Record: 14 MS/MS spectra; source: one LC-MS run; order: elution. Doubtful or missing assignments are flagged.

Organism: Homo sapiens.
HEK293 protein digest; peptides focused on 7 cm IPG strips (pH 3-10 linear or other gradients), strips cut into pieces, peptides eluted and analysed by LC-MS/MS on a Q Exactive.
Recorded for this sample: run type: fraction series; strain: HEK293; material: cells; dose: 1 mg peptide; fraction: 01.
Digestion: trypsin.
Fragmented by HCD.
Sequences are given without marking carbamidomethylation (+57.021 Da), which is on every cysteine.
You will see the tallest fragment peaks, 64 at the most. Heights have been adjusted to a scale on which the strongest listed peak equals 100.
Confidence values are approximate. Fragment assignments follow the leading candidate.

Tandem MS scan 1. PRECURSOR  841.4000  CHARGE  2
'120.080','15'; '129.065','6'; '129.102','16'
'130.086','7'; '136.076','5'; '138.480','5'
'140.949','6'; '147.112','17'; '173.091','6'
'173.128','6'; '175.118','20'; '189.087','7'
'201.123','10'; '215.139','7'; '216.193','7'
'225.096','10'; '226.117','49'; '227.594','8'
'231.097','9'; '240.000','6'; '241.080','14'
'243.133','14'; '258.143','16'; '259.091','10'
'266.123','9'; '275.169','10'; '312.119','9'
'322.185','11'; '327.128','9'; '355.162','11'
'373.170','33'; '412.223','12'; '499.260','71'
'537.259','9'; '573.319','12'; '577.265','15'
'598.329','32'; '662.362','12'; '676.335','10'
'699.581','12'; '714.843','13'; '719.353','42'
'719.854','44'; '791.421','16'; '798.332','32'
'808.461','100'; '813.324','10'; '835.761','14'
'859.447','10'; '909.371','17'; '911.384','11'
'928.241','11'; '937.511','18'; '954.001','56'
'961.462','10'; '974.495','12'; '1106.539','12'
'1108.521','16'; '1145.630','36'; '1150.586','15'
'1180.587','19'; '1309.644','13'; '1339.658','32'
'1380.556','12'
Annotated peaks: 147.112 [y1 +K] | 275.169 [y2 +Q] | 412.223 [y3 +H] | 499.260 [y4 +S] | 598.329 [y5 +V] | 808.461 [y7 +PI] | 937.511 [y8 +E] | 1180.587 [y10 +DQ] | 1309.644 [y11 +E] | 719.854 [y12^2 +E] | 373.170 [b3 +(carb)-SLE] | 129.102 [y1-18] | 130.086 [y1-17] | 258.143 [y2-17] | 226.117 [b2-18] | 355.162 [b3-18] | 215.139 [int. LE-28] | 225.096 [int. SH] | 231.097 [int. EE-28] | 241.080 [int. EE-18] | 243.133 [int. LE] | 259.091 [int. EE] | 266.123 [int. HQ] | 662.362 [int. PIVSHQ]
Peptide call: (carb)-SLEEDQEPIVSHQK
P(correct): 99%
Modified residues: carbamylation on the N-terminus
Elemental formula: C70H112N20O28
Error: -6.0 ppm
Cleavages seen: 10 of 13
Organism: Homo sapiens
Precursor neutral mass: 1680.785 Da

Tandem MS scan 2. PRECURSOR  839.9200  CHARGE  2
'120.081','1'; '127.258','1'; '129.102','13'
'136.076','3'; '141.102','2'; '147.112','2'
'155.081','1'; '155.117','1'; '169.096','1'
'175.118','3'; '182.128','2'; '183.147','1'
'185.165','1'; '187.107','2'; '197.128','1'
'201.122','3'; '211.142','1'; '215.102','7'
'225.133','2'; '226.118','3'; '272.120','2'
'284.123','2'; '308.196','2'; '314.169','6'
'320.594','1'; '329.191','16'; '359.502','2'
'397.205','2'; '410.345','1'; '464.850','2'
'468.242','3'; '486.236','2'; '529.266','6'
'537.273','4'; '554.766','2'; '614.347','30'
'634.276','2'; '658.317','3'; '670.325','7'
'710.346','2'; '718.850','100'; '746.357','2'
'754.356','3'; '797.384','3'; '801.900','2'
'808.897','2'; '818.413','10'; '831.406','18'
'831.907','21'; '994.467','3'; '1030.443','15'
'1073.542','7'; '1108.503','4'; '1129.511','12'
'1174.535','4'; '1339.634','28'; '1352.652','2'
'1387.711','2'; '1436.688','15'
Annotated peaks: 175.118 [y1 +R] | 329.191 [y3 +PG] | 529.266 [y5 +AE] | 658.317 [y6 +E] | 1030.443 [y9 +ENE] | 1129.511 [y10 +V] | 1339.634 [y12 +PL] | 670.325 [y12^2] | 1436.688 [y13 +P] | 718.850 [y13^2] | 754.356 [y14^2 +A] | 710.346 [y13-17^2] | 225.133 [b2-18] | 226.118 [b2-17] | 831.406 [precursor-17^2] | 141.102 [int. AP-28] | 155.081 [int. PG] | 169.096 [int. AP] | 183.147 [int. PL-28] | 211.142 [int. PL] | 284.123 [int. EPG] | 308.196 [int. PPL] | 831.907 [precursor-17^2 M+1]
Peptide call: (carb)-KAPPLVENEEAEPGR
P(correct): 99%
Modified residues: carbamylation on the N-terminus
Elemental formula: C71H115N21O26
Error: -4.0 ppm
Cleavages seen: 9 of 14
Organism: Homo sapiens
Precursor neutral mass: 1677.825 Da

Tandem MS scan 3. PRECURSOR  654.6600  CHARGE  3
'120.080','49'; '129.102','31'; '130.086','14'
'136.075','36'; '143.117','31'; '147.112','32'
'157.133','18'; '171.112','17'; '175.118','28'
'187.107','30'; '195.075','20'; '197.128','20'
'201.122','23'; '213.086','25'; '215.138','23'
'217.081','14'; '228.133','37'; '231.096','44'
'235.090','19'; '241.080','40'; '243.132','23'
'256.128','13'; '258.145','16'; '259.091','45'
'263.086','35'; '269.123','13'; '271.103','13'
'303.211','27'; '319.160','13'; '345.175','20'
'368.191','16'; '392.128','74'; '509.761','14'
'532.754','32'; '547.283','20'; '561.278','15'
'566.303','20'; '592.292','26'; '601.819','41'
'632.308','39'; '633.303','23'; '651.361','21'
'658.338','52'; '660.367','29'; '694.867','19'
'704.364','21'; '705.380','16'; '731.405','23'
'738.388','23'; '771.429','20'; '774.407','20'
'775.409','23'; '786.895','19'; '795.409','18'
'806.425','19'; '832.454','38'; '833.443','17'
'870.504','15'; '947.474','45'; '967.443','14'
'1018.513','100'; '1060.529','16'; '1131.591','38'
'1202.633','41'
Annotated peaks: 147.112 [y1 +K] | 303.211 [y2 +R] | 547.283 [y4 +ED] | 660.367 [y5 +L] | 731.405 [y6 +A] | 832.454 [y7 +T] | 947.474 [y8 +D] | 1018.513 [y9 +A] | 509.761 [y9^2] | 1131.591 [y10 +I] | 566.303 [y10^2] | 1202.633 [y11 +A] | 601.819 [y11^2] | 651.361 [y12^2 +V] | 694.867 [y13^2 +S] | 738.388 [y14^2 +S] | 795.409 [y15^2 +N] | 259.091 [b2 +EE] | 129.102 [y1-18] | 130.086 [y1-17] | 786.895 [y15-17^2] | 241.080 [b2-18] | 231.096 [a2] | 143.117 [int. VA-28] | 171.112 [int. VA] | 187.107 [int. SV] | 215.138 [int. EL-28] | 217.081 [int. DT] | 228.133 [int. LN] | 243.132 [int. EL] | 258.145 [int. SVA] | 345.175 [int. SSVA]
Peptide call: EELNSSVAIADTALEDRK picked at isotope +1
P(correct): 85%
Modified residues: none
Elemental formula: C81H137N23O33
Cleavages seen: 15 of 17
Organism: Homo sapiens
Precursor neutral mass: 1960.958 Da (M+1 peak)

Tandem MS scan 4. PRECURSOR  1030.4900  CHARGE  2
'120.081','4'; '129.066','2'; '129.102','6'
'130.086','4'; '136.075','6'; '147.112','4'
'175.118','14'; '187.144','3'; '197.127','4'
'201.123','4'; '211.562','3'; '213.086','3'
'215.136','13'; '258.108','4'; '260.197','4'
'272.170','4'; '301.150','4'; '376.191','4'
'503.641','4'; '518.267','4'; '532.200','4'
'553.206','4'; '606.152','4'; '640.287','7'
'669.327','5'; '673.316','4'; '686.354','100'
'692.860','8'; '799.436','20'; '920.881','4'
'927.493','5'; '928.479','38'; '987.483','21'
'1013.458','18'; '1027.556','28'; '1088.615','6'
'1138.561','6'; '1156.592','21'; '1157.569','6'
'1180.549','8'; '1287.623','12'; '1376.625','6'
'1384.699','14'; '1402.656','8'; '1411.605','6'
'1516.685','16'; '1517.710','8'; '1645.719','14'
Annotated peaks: 175.118 [y1 +R] | 376.191 [y3 +NS] | 518.267 [y5 +AA] | 686.354 [y7 +PA] | 799.436 [y8 +L] | 928.479 [y9 +E] | 1027.556 [y10 +V] | 1156.592 [y11 +E] | 1287.623 [y12 +M] | 1402.656 [y13 +D] | 1516.685 [y14 +N] | 1645.719 [y15 +E] | 215.136 [b2 +IT] | 669.327 [y7-17] | 1138.561 [y11-18] | 197.127 [b2-18] | 640.287 [b6-17] | 187.144 [a2] | 258.108 [int. QE] | 301.150 [int. TAQ]
Peptide call: ITAQENDMEVELPAAANSR picked at isotope +1
P(correct): 90%
Modified residues: none
Elemental formula: C84H139N25O33S
Cleavages seen: 13 of 18
Organism: Homo sapiens
Precursor neutral mass: 2058.965 Da (M+1 peak)

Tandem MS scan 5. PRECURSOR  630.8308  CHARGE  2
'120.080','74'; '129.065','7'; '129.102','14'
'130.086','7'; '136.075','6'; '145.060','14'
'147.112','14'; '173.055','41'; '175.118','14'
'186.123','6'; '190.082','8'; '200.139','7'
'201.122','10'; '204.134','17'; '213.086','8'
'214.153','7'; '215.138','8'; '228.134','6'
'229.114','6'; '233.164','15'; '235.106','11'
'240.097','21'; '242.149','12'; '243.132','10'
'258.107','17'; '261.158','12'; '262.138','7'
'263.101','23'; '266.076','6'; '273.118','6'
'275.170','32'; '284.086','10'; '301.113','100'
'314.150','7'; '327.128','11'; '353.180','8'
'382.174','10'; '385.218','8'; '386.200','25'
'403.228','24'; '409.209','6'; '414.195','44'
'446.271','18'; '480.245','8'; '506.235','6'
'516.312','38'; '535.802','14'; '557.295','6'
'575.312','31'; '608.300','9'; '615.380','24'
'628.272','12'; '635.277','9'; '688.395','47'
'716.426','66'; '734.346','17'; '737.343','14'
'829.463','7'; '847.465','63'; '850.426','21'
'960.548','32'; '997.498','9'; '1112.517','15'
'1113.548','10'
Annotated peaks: 147.112 [y1 +K] | 204.134 [y2 +G] | 275.170 [y3 +A] | 403.228 [y4 +Q] | 516.312 [y5 +L] | 615.380 [y6 +V] | 716.426 [y7 +T] | 847.465 [y8 +M] | 960.548 [y9 +L] | 173.055 [b1 +(carb)-E] | 301.113 [b2 +Q] | 414.195 [b3 +L] | 129.102 [y1-18] | 130.086 [y1-17] | 186.123 [y2-18] | 385.218 [y4-18] | 829.463 [y8-18] | 535.802 [y10-18^2] | 284.086 [b2-17] | 628.272 [b5-18] | 145.060 [a1] | 273.118 [a2] | 386.200 [a3] | 129.065 [int. AG] | 201.122 [int. TV] | 214.153 [int. QL-28] | 242.149 [int. QL]
Peptide call: (carb)-EQLMTVLQAGK
P(correct): 99%
Modified residues: carbamylation on the N-terminus
Elemental formula: C53H93N15O18S
Error: -5.8 ppm
Cleavages seen: 10 of 10
Organism: Homo sapiens
Precursor neutral mass: 1259.647 Da

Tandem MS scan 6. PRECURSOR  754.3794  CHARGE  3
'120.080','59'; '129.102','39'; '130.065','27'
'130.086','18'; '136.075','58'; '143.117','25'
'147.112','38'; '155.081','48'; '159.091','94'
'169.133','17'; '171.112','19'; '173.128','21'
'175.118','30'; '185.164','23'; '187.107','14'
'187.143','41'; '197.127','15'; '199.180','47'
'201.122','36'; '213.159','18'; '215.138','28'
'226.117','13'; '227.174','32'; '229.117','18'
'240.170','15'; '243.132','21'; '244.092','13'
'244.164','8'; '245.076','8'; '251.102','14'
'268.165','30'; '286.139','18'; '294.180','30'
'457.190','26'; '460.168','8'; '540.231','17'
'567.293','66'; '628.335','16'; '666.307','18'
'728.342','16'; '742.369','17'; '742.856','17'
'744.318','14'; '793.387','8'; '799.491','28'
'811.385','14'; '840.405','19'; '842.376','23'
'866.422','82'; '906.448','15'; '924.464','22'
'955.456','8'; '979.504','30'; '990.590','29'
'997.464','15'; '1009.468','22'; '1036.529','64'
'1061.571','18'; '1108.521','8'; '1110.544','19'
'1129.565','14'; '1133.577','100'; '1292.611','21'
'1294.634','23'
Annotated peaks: 147.112 [y1 +K] | 294.180 [y2 +F] | 666.307 [y5 +NEE] | 866.422 [y7 +LS] | 979.504 [y8 +I] | 1036.529 [y9 +G] | 1133.577 [y10 +P] | 567.293 [y10^2] | 227.174 [b2 +IL] | 129.102 [y1-18] | 130.086 [y1-17] | 1009.468 [y18-17^2] | 924.464 [b9-18] | 1110.544 [b10-18] | 199.180 [a2] | 143.117 [int. LG-28] | 155.081 [int. PG] | 171.112 [int. LG] | 173.128 [int. LS-28] | 201.122 [int. LS] | 244.092 [int. NE] | 268.165 [int. PGI] | 457.190 [int. PTEE] | 460.168 [int. SNEE] | 744.318 [int. PTEETW] | 120.080 [imm(F)] | 159.091 [imm(W)]
Peptide call: ILGTPTEETWPGILSNEEFK
P(correct): 90%
Modified residues: none
Elemental formula: C103H157N23O34
Error: -4.4 ppm
Cleavages seen: 8 of 19
Organism: Homo sapiens
Precursor neutral mass: 2260.116 Da

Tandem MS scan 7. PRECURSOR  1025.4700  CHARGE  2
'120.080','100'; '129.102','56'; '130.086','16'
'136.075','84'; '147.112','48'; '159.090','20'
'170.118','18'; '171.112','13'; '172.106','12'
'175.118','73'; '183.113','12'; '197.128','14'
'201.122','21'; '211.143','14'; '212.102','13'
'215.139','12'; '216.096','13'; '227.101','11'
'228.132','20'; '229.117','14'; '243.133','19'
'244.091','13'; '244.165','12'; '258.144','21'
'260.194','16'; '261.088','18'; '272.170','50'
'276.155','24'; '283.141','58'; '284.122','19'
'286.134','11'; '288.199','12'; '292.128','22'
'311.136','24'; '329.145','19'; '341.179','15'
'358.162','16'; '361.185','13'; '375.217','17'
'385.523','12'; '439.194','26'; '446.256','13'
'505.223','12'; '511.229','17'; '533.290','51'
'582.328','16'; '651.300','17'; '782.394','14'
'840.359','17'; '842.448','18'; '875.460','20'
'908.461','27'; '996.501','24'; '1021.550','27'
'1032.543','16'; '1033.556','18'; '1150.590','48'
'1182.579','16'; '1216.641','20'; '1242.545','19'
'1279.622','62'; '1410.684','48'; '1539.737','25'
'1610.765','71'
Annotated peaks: 147.112 [y1 +K] | 276.155 [y2 +E] | 375.217 [y3 +V] | 446.256 [y4 +A] | 533.290 [y5 +S] | 908.461 [y8 +DFI] | 1021.550 [y9 +L] | 1150.590 [y10 +E] | 1279.622 [y11 +E] | 1410.684 [y12 +M] | 1539.737 [y13 +E] | 1610.765 [y14 +A] | 311.136 [b2 +FY] | 439.194 [b3 +Q] | 129.102 [y1-18] | 130.086 [y1-17] | 258.144 [y2-18] | 283.141 [a2] | 171.112 [int. AV] | 183.113 [int. IS-18] | 201.122 [int. IS] | 215.139 [int. EL-28] | 229.117 [int. LD] | 243.133 [int. EL] | 261.088 [int. EM] | 292.128 [int. YQ] | 329.145 [int. QAE] | 505.223 [int. ELDF] | 120.080 [imm(F)] | 136.075 [imm(Y)]
Peptide call: FYQAEMEELDFISAVEK picked at isotope +1
P(correct): 90%
Modified residues: none
Elemental formula: C93H137N19O31S
Cleavages seen: 13 of 16
Organism: Homo sapiens
Precursor neutral mass: 2048.925 Da (M+1 peak)

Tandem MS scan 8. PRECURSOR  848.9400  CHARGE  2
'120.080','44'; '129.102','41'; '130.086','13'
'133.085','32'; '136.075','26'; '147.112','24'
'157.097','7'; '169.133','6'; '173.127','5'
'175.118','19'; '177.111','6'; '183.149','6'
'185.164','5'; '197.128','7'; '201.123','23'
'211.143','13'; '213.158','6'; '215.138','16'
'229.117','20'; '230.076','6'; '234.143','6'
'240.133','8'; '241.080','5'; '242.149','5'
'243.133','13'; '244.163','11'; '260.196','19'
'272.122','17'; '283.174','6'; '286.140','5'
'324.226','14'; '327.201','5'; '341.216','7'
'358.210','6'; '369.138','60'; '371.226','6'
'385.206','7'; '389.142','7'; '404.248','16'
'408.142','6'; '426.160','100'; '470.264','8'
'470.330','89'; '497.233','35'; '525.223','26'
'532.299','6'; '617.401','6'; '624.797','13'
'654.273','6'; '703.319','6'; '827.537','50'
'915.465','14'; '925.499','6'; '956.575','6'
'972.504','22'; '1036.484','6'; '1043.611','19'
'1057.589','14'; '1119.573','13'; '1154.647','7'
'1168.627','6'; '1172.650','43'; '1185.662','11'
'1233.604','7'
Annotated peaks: 147.112 [y1 +K] | 260.196 [y2 +L] | 470.330 [y4 +PI] | 617.401 [y5 +F] | 827.537 [y7 +PL] | 956.575 [y8 +E] | 1043.611 [y9 +S] | 1172.650 [y10 +E] | 241.080 [b2 +(pyro)-QE] | 369.138 [b3 +Q] | 426.160 [b4 +G] | 525.223 [b5 +V] | 654.273 [b6 +E] | 129.102 [y1-18] | 130.086 [y1-17] | 1154.647 [y10-18] | 497.233 [a5] | 157.097 [int. GV] | 183.149 [int. PL-28] | 201.123 [int. VE-28] | 211.143 [int. PL] | 229.117 [int. VE] | 286.140 [int. GVE] | 324.226 [int. PIL] | 358.210 [int. PLF] | 120.080 [imm(F)]
Peptide call: (pyro)-QEQGVESEPLFPILK
P(correct): 99%
Modified residues: cyclisation to pyroglutamate on the N-terminus
Elemental formula: C78H121N17O25
Error: -3.8 ppm
Cleavages seen: 11 of 14
Organism: Homo sapiens
Precursor neutral mass: 1695.865 Da

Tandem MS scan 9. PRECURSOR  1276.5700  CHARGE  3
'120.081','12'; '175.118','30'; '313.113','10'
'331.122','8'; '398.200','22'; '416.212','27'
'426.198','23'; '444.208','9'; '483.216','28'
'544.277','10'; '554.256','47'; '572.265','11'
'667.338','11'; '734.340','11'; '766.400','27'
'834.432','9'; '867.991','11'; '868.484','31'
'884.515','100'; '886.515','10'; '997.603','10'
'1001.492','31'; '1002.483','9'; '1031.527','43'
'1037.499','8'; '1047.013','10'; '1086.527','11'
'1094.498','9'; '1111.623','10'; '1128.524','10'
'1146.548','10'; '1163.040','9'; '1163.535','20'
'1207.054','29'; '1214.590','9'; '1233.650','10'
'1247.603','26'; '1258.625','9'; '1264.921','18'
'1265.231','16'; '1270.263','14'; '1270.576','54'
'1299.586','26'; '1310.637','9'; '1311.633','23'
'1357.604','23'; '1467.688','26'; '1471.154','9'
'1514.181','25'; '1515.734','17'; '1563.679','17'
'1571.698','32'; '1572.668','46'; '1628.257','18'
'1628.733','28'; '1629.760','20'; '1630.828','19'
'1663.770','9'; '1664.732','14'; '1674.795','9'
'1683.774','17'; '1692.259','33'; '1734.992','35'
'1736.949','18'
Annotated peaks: 175.118 [y1 +R] | 766.400 [y6] | 1031.527 [y8 +HQ] | 1146.548 [y9 +D] | 1247.603 [y10 +T] | 1467.688 [y12 +GY] | 734.340 [y12^2] | 1037.499 [y17^2] | 1094.498 [y18^2 +N] | 1163.040 [y19^2 +H] | 1299.586 [y21^2 +WS] | 1514.181 [y25^2] | 1571.698 [y26^2 +D] | 1628.257 [y27^2 +I] | 1663.770 [y28^2 +A] | 1692.259 [y29^2 +G] | 331.122 [b4] | 444.208 [b5 +I] | 572.265 [b7 +GA] | 1128.524 [y9-18] | 1683.774 [y29-17^2] | 313.113 [b4-18] | 426.198 [b5-18] | 483.216 [b6-18] | 554.256 [b7-18] | 667.338 [b8-18] | 416.212 [a5] | 1270.263 [precursor-18^3] | 1270.576 [precursor-17^3] | 120.081 [imm(F)] | 1163.535 [y19^2 M+1]
Peptide call: EGSGIGAIDSNLDWSHNFTNMLGYTDHQFTELTR picked at isotope +1
P(correct): 90%
Modified residues: none
Elemental formula: C166H244N46O57S
Cleavages seen: 16 of 33
Organism: Homo sapiens
Precursor neutral mass: 3826.688 Da (M+1 peak)

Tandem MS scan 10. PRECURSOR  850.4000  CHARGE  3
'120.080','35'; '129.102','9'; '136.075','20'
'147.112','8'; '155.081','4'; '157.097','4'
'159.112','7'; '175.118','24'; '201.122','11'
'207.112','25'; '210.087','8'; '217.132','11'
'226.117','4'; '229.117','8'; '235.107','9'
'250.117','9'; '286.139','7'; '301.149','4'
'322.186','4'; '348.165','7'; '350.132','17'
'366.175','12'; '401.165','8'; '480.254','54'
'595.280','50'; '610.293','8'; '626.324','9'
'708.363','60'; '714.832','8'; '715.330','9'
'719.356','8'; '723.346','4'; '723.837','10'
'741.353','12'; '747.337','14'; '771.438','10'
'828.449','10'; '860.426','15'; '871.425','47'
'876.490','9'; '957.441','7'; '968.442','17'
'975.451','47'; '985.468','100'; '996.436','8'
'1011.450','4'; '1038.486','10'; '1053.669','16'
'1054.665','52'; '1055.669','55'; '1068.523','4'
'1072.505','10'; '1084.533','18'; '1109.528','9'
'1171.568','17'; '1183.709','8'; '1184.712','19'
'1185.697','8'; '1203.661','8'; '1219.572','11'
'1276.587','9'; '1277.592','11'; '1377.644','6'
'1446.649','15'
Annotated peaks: 175.118 [y1 +R] | 322.186 [y2 +F] | 480.254 [y4 +SA] | 595.280 [y5 +D] | 708.363 [y6 +L] | 871.425 [y7 +Y] | 985.468 [y8 +N] | 1084.533 [y9 +V] | 1171.568 [y10 +S] | 235.107 [b2 +SF] | 350.132 [b3 +D] | 747.337 [b6 +FIH] | 860.426 [b7 +L] | 975.451 [b8 +D] | 1072.505 [b9 +P] | 1219.572 [b10 +F] | 1276.587 [b11 +G] | 1377.644 [b12 +T] | 968.442 [y8-17] | 957.441 [b8-18] | 1446.649 [b13-18] | 723.837 [b13-18^2] | 207.112 [a2] | 201.122 [int. LD-28] | 229.117 [int. LD] | 301.149 [int. SVN] | 366.175 [int. HLD] | 120.080 [imm(F)] | 136.075 [imm(Y)] | 1277.592 [b11 M+1]
Peptide call: SFDFIHLDPFGTSVNYLDSAFR picked at isotope +1
P(correct): 90%
Modified residues: none
Elemental formula: C119H166N28O35
Cleavages seen: 17 of 21
Organism: Homo sapiens
Precursor neutral mass: 2548.178 Da (M+1 peak)

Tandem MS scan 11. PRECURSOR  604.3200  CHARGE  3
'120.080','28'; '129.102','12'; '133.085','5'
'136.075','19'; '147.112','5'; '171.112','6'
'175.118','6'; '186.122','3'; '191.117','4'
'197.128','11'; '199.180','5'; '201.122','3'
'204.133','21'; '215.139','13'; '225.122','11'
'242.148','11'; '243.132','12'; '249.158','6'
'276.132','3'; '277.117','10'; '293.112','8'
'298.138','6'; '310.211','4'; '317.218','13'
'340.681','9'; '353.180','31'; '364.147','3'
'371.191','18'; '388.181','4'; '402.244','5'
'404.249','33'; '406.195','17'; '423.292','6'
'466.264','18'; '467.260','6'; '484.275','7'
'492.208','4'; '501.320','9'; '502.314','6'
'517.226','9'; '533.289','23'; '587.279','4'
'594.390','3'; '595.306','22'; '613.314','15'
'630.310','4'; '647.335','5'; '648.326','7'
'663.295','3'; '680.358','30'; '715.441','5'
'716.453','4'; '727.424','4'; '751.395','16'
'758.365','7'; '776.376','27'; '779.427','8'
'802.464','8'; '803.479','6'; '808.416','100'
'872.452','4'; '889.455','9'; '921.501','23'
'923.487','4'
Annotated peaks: 147.112 [y1 +K] | 204.133 [y2 +G] | 317.218 [y3 +L] | 404.249 [y4 +S] | 533.289 [y5 +E] | 680.358 [y6 +F] | 340.681 [y6^2] | 751.395 [y7 +A] | 808.416 [y8 +G] | 921.501 [y9 +L] | 243.132 [b2 +EL] | 371.191 [b3 +Q] | 484.275 [b4 +L] | 613.314 [b5 +E] | 776.376 [b6 +Y] | 889.455 [b7 +L] | 129.102 [y1-18] | 186.122 [y2-18] | 225.122 [b2-18] | 353.180 [b3-18] | 466.264 [b4-18] | 595.306 [b5-18] | 758.365 [b6-18] | 215.139 [a2] | 171.112 [int. LG] | 201.122 [int. SL] | 242.148 [int. LQ] | 276.132 [int. GAF] | 277.117 [int. FE] | 293.112 [int. EY] | 364.147 [int. FES] | 406.195 [int. LEY] | 120.080 [imm(F)] | 136.075 [imm(Y)]
Peptide call: ELQLEYLLGAFESLGK picked at isotope +1
P(correct): 90%
Modified residues: none
Elemental formula: C84H132N18O26
Cleavages seen: 14 of 15
Organism: Homo sapiens
Precursor neutral mass: 1809.938 Da (M+1 peak)

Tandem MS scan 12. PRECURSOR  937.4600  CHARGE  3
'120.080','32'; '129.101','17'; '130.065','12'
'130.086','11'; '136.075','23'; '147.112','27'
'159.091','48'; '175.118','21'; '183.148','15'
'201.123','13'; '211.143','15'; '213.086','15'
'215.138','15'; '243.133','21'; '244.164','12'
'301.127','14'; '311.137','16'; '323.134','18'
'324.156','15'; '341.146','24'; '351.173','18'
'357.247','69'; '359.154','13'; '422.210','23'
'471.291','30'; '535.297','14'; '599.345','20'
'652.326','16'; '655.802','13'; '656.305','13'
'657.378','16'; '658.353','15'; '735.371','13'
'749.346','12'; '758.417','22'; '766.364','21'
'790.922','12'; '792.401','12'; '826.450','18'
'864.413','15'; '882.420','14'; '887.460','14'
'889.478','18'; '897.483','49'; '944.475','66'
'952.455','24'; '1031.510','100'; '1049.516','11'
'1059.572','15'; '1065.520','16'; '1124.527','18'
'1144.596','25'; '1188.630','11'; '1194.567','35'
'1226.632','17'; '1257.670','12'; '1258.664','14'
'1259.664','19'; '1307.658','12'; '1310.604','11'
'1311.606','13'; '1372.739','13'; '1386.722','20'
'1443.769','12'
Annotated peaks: 147.112 [y1 +K] | 357.247 [y3 +PL] | 471.291 [y4 +N] | 657.378 [y5 +W] | 758.417 [y6 +T] | 887.460 [y7 +E] | 944.475 [y8 +G] | 1031.510 [y9 +S] | 1144.596 [y10 +L] | 1257.670 [y11 +L] | 1386.722 [y12 +E] | 359.154 [b3 +ETQ] | 882.420 [b8] | 1124.527 [b10 +QN] | 1310.604 [b11 +W] | 129.101 [y1-18] | 130.086 [y1-17] | 213.086 [b2-18] | 341.146 [b3-18] | 864.413 [b8-18] | 183.148 [int. PL-28] | 201.123 [int. TV] | 211.143 [int. PL] | 215.138 [int. IE-28] | 243.133 [int. IE] | 301.127 [int. NW] | 324.156 [int. PPE] | 652.326 [int. PPETVQ] | 159.091 [imm(W)] | 1258.664 [y11 M+1] | 1259.664 [y11 M+2] | 1311.606 [b11 M+1]
Peptide call: ETQPPETVQNWIELLSGETWNPLK picked at isotope +1
P(correct): 80%
Lower-ranked matches: ETQPPETVQN(deam)WIELLSGETWNPLK [5%]
Organism: Homo sapiens
Precursor neutral mass: 2809.358 Da (M+1 peak)

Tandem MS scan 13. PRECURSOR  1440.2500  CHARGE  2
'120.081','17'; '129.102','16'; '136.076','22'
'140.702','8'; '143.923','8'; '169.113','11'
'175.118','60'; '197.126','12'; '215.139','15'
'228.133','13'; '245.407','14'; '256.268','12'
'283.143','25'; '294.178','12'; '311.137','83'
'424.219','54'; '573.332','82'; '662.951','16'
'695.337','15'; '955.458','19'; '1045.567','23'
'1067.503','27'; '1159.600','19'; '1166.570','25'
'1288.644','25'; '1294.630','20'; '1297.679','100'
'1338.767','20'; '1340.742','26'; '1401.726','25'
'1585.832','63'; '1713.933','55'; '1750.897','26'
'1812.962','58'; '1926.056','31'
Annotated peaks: 175.118 [y1 +R] | 573.332 [y5] | 1045.567 [y9] | 1159.600 [y10 +N] | 1288.644 [y11 +E] | 1401.726 [y12 +I] | 1585.832 [y14 +AI] | 1713.933 [y15 +Q] | 1812.962 [y16 +V] | 1926.056 [y17 +L] | 1297.679 [y23^2] | 1067.503 [b10] | 1166.570 [b11 +V] | 1294.630 [b12 +Q] | 228.133 [int. VQ] | 120.081 [imm(F)] | 136.076 [imm(Y)]
Peptide call: LGDPAEYAHLVQAIIENPFLN(deam)GEVIR
P(correct): 90%
Modified residues: deamidation on N21
Elemental formula: C131H203N33O40
Error: -0.4 ppm
Cleavages seen: 11 of 25
Organism: Homo sapiens
Precursor neutral mass: 2878.485 Da

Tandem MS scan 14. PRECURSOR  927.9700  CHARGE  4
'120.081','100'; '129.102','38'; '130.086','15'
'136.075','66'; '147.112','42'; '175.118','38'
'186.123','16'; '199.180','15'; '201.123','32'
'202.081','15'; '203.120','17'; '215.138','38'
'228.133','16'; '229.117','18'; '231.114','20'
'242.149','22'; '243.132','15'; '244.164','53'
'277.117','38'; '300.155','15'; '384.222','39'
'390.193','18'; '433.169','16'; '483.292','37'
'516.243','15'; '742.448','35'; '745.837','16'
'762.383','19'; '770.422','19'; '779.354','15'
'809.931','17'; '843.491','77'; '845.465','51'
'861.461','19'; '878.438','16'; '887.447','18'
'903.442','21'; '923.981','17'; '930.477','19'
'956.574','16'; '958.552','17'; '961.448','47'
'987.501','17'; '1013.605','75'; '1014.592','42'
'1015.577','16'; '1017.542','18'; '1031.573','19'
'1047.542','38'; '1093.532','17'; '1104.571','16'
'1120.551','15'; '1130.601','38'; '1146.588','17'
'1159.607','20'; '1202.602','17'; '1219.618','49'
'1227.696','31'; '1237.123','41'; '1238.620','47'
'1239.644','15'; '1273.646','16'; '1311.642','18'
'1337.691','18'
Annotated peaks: 147.112 [y1 +K] | 244.164 [y2 +P] | 742.448 [y7] | 843.491 [y8 +T] | 956.574 [y9 +L] | 1013.605 [y10 +G] | 1227.696 [y12 +N(deam)V] | 202.081 [b2 +SN] | 516.243 [b5 +EGK] | 129.102 [y1-18] | 130.086 [y1-17] | 300.155 [int. LEG] | 120.081 [imm(F)]
Peptide call: SNEGKLEGLTDEFEELEFLSTIN(deam)VGLTSIANLPK
P(correct): 75%
Lower-ranked matches: SNEGKLEGLTDEFEELEFLSTINVGLTSIANLPK picked at isotope +1 [10%]
Deamidation and a 13C precursor both add about 1 Da.
Organism: Homo sapiens
Precursor neutral mass: 3707.851 Da